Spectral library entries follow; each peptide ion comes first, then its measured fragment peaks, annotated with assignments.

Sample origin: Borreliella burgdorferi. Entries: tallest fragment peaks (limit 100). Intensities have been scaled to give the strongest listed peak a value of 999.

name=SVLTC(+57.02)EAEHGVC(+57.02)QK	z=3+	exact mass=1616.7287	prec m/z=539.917
#Peak m/z | I(rel) | ion
101.071 | 17 | imm Q
110.072 | 29 | imm H
114.092 | 65 | 
119.082 | 53 | 
120.081 | 23 | 
129.103 | 252 | y1-H2O+
130.087 | 65 | y1-NH3+
133.043 | 69 | imm C(cam)
136.076 | 78 | 
142.123 | 28 | 
147.113 | 119 | y1+
159.113 | 999 | a2+
175.119 | 18 | 
178.065 | 17 | 
183.150 | 38 | 
185.165 | 17 | 
187.108 | 288 | b2+
187.145 | 98 | int LT-CO
197.129 | 21 | int LT-H2O
211.145 | 34 | 
213.124 | 19 | 
215.139 | 62 | int LT
227.049 | 19 | 
234.091 | 17 | int TC(+57.02)-CO
240.135 | 45 | 
241.119 | 17 | 
257.162 | 30 | y2-H2O+
258.145 | 61 | y2-NH3+
262.086 | 97 | int TC(+57.02)
272.071 | 19 | int C(+57.02)E-H2O
275.172 | 27 | y2+
289.097 | 32 | int C(+57.02)Q
290.081 | 58 | int C(+57.02)E
300.120 | 24 | 
300.193 | 19 | b3+
310.177 | 48 | 
339.240 | 22 | 
357.160 | 47 | 
361.119 | 41 | int C(+57.02)EA
366.131 | 22 | 
391.129 | 50 | int TC(+57.02)E
418.177 | 21 | y3-NH3+
435.203 | 150 | y3+
457.246 | 42 | 
462.166 | 24 | int TC(+57.02)EA
464.720 | 32 | y8++
483.792 | 77 | 
504.215 | 17 | int LTC(+57.02)E
511.301 | 18 | 
520.237 | 36 | y9-H2O++
529.242 | 37 | y9++
531.746 | 41 | 
534.271 | 22 | y4+
572.273 | 22 | 
591.293 | 221 | y5+
600.252 | 37 | y10-H2O++
600.746 | 56 | y10-NH3++
606.240 | 17 | 
609.257 | 227 | y10++
623.271 | 39 | 
627.220 | 25 | 
628.342 | 198 | 
650.775 | 47 | y11-H2O++
659.781 | 333 | y11++
664.773 | 61 | 
684.242 | 22 | 
707.317 | 59 | y12-H2O++
716.323 | 190 | y12++
728.270 | 34 | 
728.352 | 216 | y6+
735.338 | 18 | 
755.316 | 18 | 
756.438 | 42 | 
770.337 | 26 | 
783.311 | 51 | 
785.291 | 23 | 
813.360 | 21 | 
822.367 | 126 | 
839.384 | 31 | y7-H2O+
841.352 | 24 | 
857.393 | 108 | y7+
869.521 | 46 | 
884.359 | 43 | 
898.375 | 28 | 
928.431 | 202 | y8+
933.399 | 35 | 
943.339 | 18 | 
951.410 | 130 | 
966.573 | 23 | 
997.443 | 46 | 
1039.462 | 45 | y9-H2O+
1044.386 | 34 | 
1057.473 | 136 | y9+
1071.398 | 22 | 
1157.473 | 35 | 
1172.447 | 21 | 
1200.481 | 24 | y10-NH3+
1217.503 | 117 | y10+
1285.530 | 23 | 
1318.552 | 20 | y11+
Confidence in the match: 99%

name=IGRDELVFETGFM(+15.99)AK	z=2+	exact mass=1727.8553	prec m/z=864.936
#Peak m/z | I(rel) | ion
120.081 | 108 | imm F
129.102 | 146 | y1-H2O+
130.086 | 55 | y1-NH3+
147.113 | 96 | y1+
181.061 | 17 | 
198.087 | 70 | 
200.139 | 34 | y2-H2O+
218.150 | 99 | y2+
227.175 | 15 | 
246.182 | 22 | 
259.153 | 16 | 
277.119 | 21 | 
288.135 | 13 | int TGF-H2O
301.187 | 86 | y3-CH4SO+
306.145 | 14 | int TGF
311.172 | 21 | 
327.215 | 16 | b3+
329.182 | 22 | 
345.225 | 26 | 
352.133 | 16 | int GFM(+15.99)
365.186 | 62 | y3+
442.242 | 38 | b4+
448.256 | 34 | y4-CH4SO+
473.273 | 76 | 
490.745 | 27 | 
504.742 | 49 | 
505.278 | 41 | y5-CH4SO+
512.254 | 17 | y4+
526.264 | 23 | 
530.278 | 14 | b9++
540.260 | 97 | 
541.336 | 13 | 
554.259 | 16 | b5-NH3+
569.276 | 38 | y5+
571.285 | 61 | b5+
571.796 | 16 | b10-H2O++
580.802 | 21 | b10++
596.803 | 47 | 
600.308 | 32 | b11-H2O++
606.326 | 73 | y6-CH4SO+
609.313 | 35 | b11++
653.340 | 28 | 
656.375 | 19 | a6+
667.343 | 14 | b6-NH3+
668.851 | 21 | 
670.324 | 48 | y6+
684.369 | 70 | b6+
686.388 | 15 | 
724.369 | 15 | 
735.366 | 29 | y7-CH4SO+
755.443 | 73 | a7+
783.437 | 191 | b7+
789.919 | 15 | 
799.371 | 21 | y7+
810.925 | 14 | 
817.409 | 21 | 
823.933 | 48 | 
832.937 | 999 | parent-CH4SO++
855.930 | 35 | parent-H2O++
882.436 | 101 | y8-CH4SO+
902.512 | 51 | a8+
930.506 | 130 | b8+
932.432 | 16 | 
946.437 | 68 | y8+
973.551 | 15 | 
981.506 | 39 | y9-CH4SO+
988.593 | 31 | 
995.520 | 17 | 
1003.473 | 19 | 
1026.095 | 17 | 
1031.552 | 60 | a9+
1045.504 | 27 | y9+
1059.549 | 232 | b9+
1074.505 | 32 | 
1089.650 | 38 | 
1094.587 | 17 | y10-CH4SO+
1116.578 | 28 | 
1132.601 | 45 | a10+
1142.583 | 30 | b10-H2O+
1158.583 | 14 | y10+
1160.597 | 77 | b10+
1173.582 | 31 | 
1189.625 | 33 | a11+
1199.605 | 17 | b11-H2O+
1217.617 | 234 | b11+
1223.631 | 13 | y11-CH4SO+
1287.643 | 13 | 
1336.690 | 267 | a12+
1338.662 | 20 | y12-CH4SO+
1360.799 | 13 | 
1364.685 | 156 | b12+
1382.716 | 13 | 
1419.727 | 61 | 
1447.723 | 91 | b13-CH4SO+
1490.768 | 38 | 
1511.720 | 27 | b13+
1518.757 | 46 | b14-CH4SO+
1536.771 | 22 | 
1554.762 | 23 | a14+
1582.759 | 18 | b14+
Confidence in the match: 99%

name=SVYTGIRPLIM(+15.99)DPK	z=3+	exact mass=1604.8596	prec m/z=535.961
#Peak m/z | I(rel) | ion
102.055 | 20 | 
110.072 | 17 | 
114.092 | 51 | 
120.081 | 24 | 
129.103 | 131 | y1-H2O+
130.087 | 36 | y1-NH3+
136.076 | 296 | imm Y
143.118 | 39 | 
147.113 | 114 | y1+
159.113 | 957 | a2+
173.129 | 83 | 
178.208 | 43 | 
187.108 | 179 | b2+
192.102 | 29 | 
197.129 | 29 | 
199.108 | 24 | 
201.124 | 89 | 
209.129 | 17 | 
215.139 | 100 | 
226.155 | 131 | y2-H2O+
227.103 | 42 | 
235.145 | 15 | 
237.124 | 60 | 
240.135 | 49 | 
243.134 | 33 | 
244.166 | 999 | y2+
258.145 | 60 | 
259.093 | 19 | 
261.156 | 129 | 
265.119 | 46 | 
286.141 | 19 | 
317.220 | 17 | 
327.131 | 21 | 
341.187 | 16 | y3-H2O+
343.234 | 41 | 
345.142 | 24 | 
350.172 | 18 | b3+
359.193 | 15 | y3+
371.230 | 15 | 
373.173 | 29 | 
376.184 | 33 | 
412.736 | 16 | 
413.237 | 49 | 
413.739 | 111 | 
414.240 | 150 | 
455.227 | 43 | 
456.211 | 25 | 
458.263 | 16 | 
468.247 | 17 | 
472.278 | 40 | 
473.237 | 300 | 
486.257 | 33 | 
506.229 | 20 | y4+
527.357 | 37 | 
546.334 | 22 | y10-CH4SO++
578.333 | 120 | y10++
586.321 | 59 | 
591.327 | 43 | 
596.858 | 68 | y11-CH4SO++
599.372 | 57 | 
623.353 | 20 | 
628.857 | 221 | y11++
641.400 | 38 | 
669.886 | 16 | 
678.389 | 184 | y12-CH4SO++
698.336 | 14 | 
701.349 | 123 | 
701.883 | 28 | 
710.388 | 528 | y12++
728.415 | 35 | 
729.416 | 49 | 
765.451 | 17 | y7-CH4SO+
801.463 | 18 | 
814.430 | 15 | 
825.467 | 33 | 
826.469 | 84 | 
827.472 | 132 | 
829.451 | 46 | y7+
848.500 | 72 | 
854.436 | 15 | 
871.453 | 187 | 
886.550 | 39 | 
898.532 | 18 | 
912.499 | 112 | 
914.546 | 46 | 
940.475 | 24 | 
949.548 | 132 | 
958.485 | 277 | 
997.584 | 17 | 
1013.546 | 160 | 
1023.531 | 14 | 
1040.626 | 23 | 
1061.582 | 34 | 
1094.600 | 24 | 
1104.626 | 21 | 
1112.611 | 540 | 
1118.378 | 19 | 
1119.383 | 33 | 
1158.597 | 32 | 
1176.609 | 528 | 
Confidence in the match: 99%

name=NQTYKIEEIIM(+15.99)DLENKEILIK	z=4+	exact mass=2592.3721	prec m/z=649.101
#Peak m/z | I(rel) | ion
106.432 | 45 | 
110.072 | 90 | 
114.905 | 47 | 
115.050 | 112 | 
120.081 | 307 | 
128.866 | 52 | 
129.102 | 999 | y1-H2O+
130.086 | 283 | y1-NH3+
132.077 | 384 | 
132.082 | 72 | 
133.296 | 49 | 
136.076 | 153 | imm Y
144.749 | 49 | 
147.113 | 487 | y1+
147.751 | 81 | 
147.760 | 184 | 
147.779 | 392 | 
147.787 | 184 | 
147.796 | 106 | 
147.821 | 69 | 
166.840 | 53 | 
173.128 | 114 | 
175.119 | 79 | 
183.149 | 101 | 
184.072 | 99 | 
185.166 | 79 | 
186.418 | 66 | 
191.547 | 63 | 
198.088 | 69 | 
199.181 | 141 | 
200.260 | 63 | 
201.124 | 83 | 
209.056 | 112 | 
209.854 | 67 | 
211.616 | 64 | 
213.161 | 76 | 
215.140 | 124 | 
217.085 | 56 | 
221.529 | 64 | 
226.082 | 254 | b2-NH3+
227.176 | 98 | 
229.119 | 113 | 
237.124 | 239 | 
241.081 | 79 | 
242.187 | 97 | y2-H2O+
243.109 | 555 | b2+
243.135 | 170 | 
244.167 | 92 | 
247.146 | 67 | 
259.093 | 65 | 
260.198 | 356 | y2+
263.071 | 141 | 
276.171 | 86 | 
279.792 | 63 | 
289.181 | 60 | 
292.166 | 95 | 
325.190 | 79 | 
372.178 | 64 | int IEE
376.154 | 142 | int IM(+15.99)D
383.794 | 62 | 
387.351 | 64 | 
390.178 | 449 | 
405.213 | 90 | 
407.268 | 151 | 
425.308 | 63 | 
441.199 | 82 | 
456.249 | 84 | 
486.368 | 79 | y4+
503.264 | 186 | 
506.298 | 84 | int TYKI
547.146 | 69 | 
550.342 | 158 | y9++
575.323 | 121 | 
598.354 | 80 | 
632.346 | 85 | 
681.373 | 222 | y11++
705.917 | 209 | y12-CH4SO++
737.916 | 270 | y12++
857.551 | 173 | y7+
858.984 | 76 | y14++
923.502 | 74 | y15++
986.593 | 186 | y8+
989.462 | 147 | b8-NH3+
1006.503 | 79 | b8+
1038.547 | 96 | 
1069.927 | 82 | 
1099.675 | 113 | y9+
1102.552 | 137 | b9-NH3+
1214.705 | 201 | y10+
1297.751 | 86 | y11-CH4SO+
1361.747 | 135 | y11+
1411.847 | 67 | 
1414.925 | 82 | 
1438.336 | 69 | 
1460.279 | 72 | 
1465.994 | 69 | 
1728.267 | 82 | 
1795.255 | 76 | 
Confidence in the match: 99%

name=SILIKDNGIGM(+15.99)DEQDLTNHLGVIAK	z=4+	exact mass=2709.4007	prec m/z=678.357
#Peak m/z | I(rel) | ion
110.071 | 71 | imm H
120.081 | 100 | 
124.039 | 61 | 
128.107 | 21 | 
129.098 | 32 | 
129.102 | 454 | y1-H2O+
130.086 | 107 | y1-NH3+
136.076 | 141 | 
147.113 | 207 | y1+
152.903 | 27 | 
155.118 | 27 | 
159.159 | 25 | 
173.129 | 999 | a2+
175.611 | 28 | 
178.213 | 86 | 
188.038 | 32 | 
189.111 | 25 | 
190.582 | 25 | 
199.181 | 217 | int IL-CO
200.140 | 110 | y2-H2O+
201.124 | 306 | b2+
205.064 | 32 | int GM(+15.99)
215.140 | 57 | int LT
218.150 | 179 | y2+
226.119 | 47 | 
227.176 | 122 | int IL
228.135 | 90 | int GIG
228.872 | 29 | 
242.187 | 55 | int IK
244.094 | 36 | int QD
244.131 | 39 | int KD
245.077 | 36 | int DE
248.161 | 58 | 
249.161 | 51 | 
256.095 | 29 | 
277.155 | 55 | 
303.367 | 28 | 
310.407 | 35 | 
314.209 | 141 | b3+
314.226 | 30 | 
320.093 | 41 | int GM(+15.99)D
331.235 | 90 | y3+
341.220 | 64 | int GVIA
346.794 | 31 | 
359.195 | 36 | 
369.239 | 40 | y7++
372.229 | 63 | 
389.254 | 52 | 
400.084 | 36 | 
415.194 | 35 | int KDNG
455.308 | 33 | 
487.326 | 155 | y5+
488.323 | 58 | y5+ isotope
499.246 | 32 | 
500.285 | 37 | 
511.256 | 54 | 
528.281 | 134 | 
532.957 | 40 | 
533.326 | 38 | y10++
542.998 | 33 | 
564.850 | 40 | 
564.963 | 31 | 
590.839 | 57 | y11++
597.331 | 35 | 
597.829 | 55 | 
600.411 | 84 | y6+
634.365 | 41 | 
641.368 | 79 | 
654.872 | 39 | y12++
674.388 | 77 | 
719.892 | 35 | 
726.455 | 60 | 
737.474 | 77 | y7+
741.388 | 36 | 
762.722 | 49 | 
776.906 | 61 | y14++
777.409 | 81 | y14++ isotope
787.472 | 74 | 
788.474 | 154 | 
835.442 | 43 | 
841.484 | 160 | b8+
850.426 | 85 | y15++
851.513 | 90 | y8+
878.937 | 94 | y16++
901.557 | 37 | 
909.543 | 47 | 
952.563 | 152 | y9+
1015.603 | 137 | 
1065.647 | 56 | y10+
1066.651 | 79 | 
1078.526 | 43 | y20++
1079.487 | 44 | 
1122.644 | 79 | 
1128.685 | 99 | 
1180.679 | 98 | y11+
1193.663 | 61 | 
1195.651 | 77 | 
1243.544 | 61 | 
1308.728 | 47 | y12+
1438.806 | 39 | 
Confidence in the match: 99%